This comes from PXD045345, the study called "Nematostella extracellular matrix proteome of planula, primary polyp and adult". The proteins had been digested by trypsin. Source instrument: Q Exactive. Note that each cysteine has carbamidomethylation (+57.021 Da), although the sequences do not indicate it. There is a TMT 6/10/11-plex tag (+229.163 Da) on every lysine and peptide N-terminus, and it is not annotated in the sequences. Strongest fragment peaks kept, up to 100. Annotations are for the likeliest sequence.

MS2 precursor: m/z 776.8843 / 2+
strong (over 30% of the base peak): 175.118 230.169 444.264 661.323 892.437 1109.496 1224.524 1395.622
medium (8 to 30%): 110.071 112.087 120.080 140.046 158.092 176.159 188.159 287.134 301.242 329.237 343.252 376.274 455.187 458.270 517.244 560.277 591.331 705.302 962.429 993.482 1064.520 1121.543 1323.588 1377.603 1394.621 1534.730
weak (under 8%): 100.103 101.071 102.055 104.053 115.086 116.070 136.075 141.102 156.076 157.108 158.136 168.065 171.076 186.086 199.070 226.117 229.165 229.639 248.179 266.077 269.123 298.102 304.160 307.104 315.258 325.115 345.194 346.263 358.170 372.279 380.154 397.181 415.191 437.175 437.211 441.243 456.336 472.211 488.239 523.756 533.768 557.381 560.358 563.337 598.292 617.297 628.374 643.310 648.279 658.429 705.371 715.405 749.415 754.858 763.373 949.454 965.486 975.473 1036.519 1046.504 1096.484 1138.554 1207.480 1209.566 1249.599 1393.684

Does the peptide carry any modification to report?
The answer is no.

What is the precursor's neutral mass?
Result 1551.754 Da; calc: (m/z − 1.00728) × 2.

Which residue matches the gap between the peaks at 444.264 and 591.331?
A gap of 147.067 fits phenylalanine (F), residue mass 147.068.

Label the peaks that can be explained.
cleaved tag at 230.17 | y1 at 175.12 | y6 at 661.32 | b2 at 444.26 | b5 at 892.44 | y9 at 1109.50 | y10 at 1224.52 | b1 at 329.24 | a1 at 301.24 | b3 at 591.33 | b6 at 993.48 | y1-NH3 at 158.09 | Imm-R-NH3 at 112.09 | y8 at 962.43 | b7 at 1064.52 | Imm-F at 120.08 | b8 at 1121.54 | y2-NH3 at 287.13 | y5 at 560.28 | Imm-Q at 101.07 | int. GQ at 186.09 | b9 at 1249.60 | a3 at 563.34 | Imm-E at 102.06 | b6-H2O at 975.47 | y2 at 304.16 | y4-NH3 at 472.21 | y1-H2O at 157.11 | y6-H2O at 643.31 | b7-H2O at 1046.50 | y3-NH3 at 415.19 | int. TAGQ at 358.17 | a7 at 1036.52 | a6 at 965.49

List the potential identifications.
{"VDFWDTAGQER": "99%"}

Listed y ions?
y1, y2, y5, y6, y8, y9 and y10.